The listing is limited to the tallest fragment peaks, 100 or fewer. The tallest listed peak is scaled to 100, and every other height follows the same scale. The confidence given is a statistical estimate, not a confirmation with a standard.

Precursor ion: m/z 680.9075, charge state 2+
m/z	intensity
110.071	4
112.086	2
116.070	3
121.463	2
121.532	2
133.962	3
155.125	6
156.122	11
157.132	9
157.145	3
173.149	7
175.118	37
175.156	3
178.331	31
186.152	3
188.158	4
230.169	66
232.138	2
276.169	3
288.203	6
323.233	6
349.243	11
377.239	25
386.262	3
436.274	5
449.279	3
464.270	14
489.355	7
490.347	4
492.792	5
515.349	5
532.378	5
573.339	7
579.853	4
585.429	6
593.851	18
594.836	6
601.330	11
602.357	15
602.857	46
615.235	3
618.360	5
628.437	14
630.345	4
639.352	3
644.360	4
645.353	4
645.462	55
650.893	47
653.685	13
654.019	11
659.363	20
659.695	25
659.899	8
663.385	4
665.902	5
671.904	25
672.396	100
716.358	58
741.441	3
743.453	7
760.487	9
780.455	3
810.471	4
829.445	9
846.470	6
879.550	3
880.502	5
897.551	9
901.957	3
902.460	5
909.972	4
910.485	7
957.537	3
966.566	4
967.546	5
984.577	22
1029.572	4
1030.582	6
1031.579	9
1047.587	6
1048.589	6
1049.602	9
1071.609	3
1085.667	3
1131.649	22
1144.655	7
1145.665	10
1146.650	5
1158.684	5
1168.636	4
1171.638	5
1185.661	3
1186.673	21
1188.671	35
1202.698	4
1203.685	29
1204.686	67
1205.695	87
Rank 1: [TMT6plex]-FSHDLK[TMT6plex]R - firm, 99%
Mods: a TMT 6/10/11-plex tag on the N-terminus and a TMT 6/10/11-plex tag on K6; Precursor error: -1.8 ppm; Share of listed intensity explained: 42%; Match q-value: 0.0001; Order not shown by the fragments: none
Assigned peaks: y(1) 175.118; y(2) 532.378; y(3) 645.462; y(4) 760.487; y(5) 897.551; y(5) 2+ 449.279; y(6) 984.577; y(6) 2+ 492.792; b(1) 377.239; b(2) 464.270; b(3) 601.330; b(4) 716.358; b(5) 829.445; b(6) 2+ 593.851; y(2)-NH3 515.349; y(3)-NH3 628.437; y(4)-NH3 743.453; y(5)-H2O 879.550; y(6)-H2O 966.566; y(6)-NH3 967.546; a(1) 349.243; a(2) 436.274; a(3) 573.339; precursor-H2O 2+ 671.904; precursor-NH3 2+ 672.396; imm(H) 110.071; imm(R-NH3) 112.086; intact tag 230.169

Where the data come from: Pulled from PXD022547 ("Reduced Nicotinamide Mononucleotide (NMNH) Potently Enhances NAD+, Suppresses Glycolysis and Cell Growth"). The sample was prepared from Homo sapiens. Digestion enzyme: trypsin. Acquisition: HCD on Orbitrap Fusion Lumos.